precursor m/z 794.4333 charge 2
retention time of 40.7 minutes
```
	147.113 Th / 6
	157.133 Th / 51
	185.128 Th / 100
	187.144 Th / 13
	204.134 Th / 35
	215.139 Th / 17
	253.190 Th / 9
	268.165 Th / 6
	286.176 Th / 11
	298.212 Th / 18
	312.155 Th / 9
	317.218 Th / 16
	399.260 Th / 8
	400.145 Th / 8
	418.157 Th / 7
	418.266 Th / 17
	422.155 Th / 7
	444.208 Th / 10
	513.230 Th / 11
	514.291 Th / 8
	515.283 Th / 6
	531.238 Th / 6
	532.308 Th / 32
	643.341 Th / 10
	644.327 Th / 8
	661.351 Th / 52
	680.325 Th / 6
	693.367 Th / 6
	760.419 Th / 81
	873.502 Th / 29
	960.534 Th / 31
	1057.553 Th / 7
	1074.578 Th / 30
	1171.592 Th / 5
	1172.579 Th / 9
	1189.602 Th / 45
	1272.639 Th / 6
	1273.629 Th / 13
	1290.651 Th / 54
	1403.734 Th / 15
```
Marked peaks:
147.113: y1
157.133: a2
185.128: b2
187.144: internal LT-CO
204.134: y2
215.139: internal LT
268.165: internal ALT-H2O
286.176: internal ALT
298.212: b3
317.218: y3
399.260: b4
418.157: internal TDNS
418.266: y4
444.208: internal LTDN
514.291: b5
515.283: y5-NH3
532.308: y5
643.341: y6-H2O
644.327: y6-NH3
661.351: y6
693.367: y13-H2O++
760.419: y7
873.502: y8
960.534: y9
1057.553: y10-NH3
1074.578: y10
1171.592: y11-H2O
1172.579: y11-NH3
1189.602: y11
1272.639: y12-H2O
1273.629: y12-NH3
1290.651: y12
1403.734: y13
Sequence: IALTDNSIVENTLGK
P(correct): 99%
Mods: none | Chemical formula: C68H118N18O25 | Calculated mass: 1586.8516 Da | Error: +0.3 ppm | Intensity explained: 93% | Taxon: Beta vulgaris | Precursor neutral mass: 1586.852 Da | Order not fixed by the main ion series: I1-A2

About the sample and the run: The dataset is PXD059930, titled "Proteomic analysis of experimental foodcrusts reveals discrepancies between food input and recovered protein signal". Salmon, beef fat and beetroot were mixed in 20% steps (21 mixtures), cooked repeatedly in ceramic vessels and the charred foodcrust was sampled after the 1st, 5th and 9th cooking and after 52 days of burial. Proteomics tested how well the recovered proteins reflect the food input. This deposit holds a few food reference runs and a foodcrust run. enzyme=trypsin. Spectra from Orbitrap Fusion, fragmentation method HCD.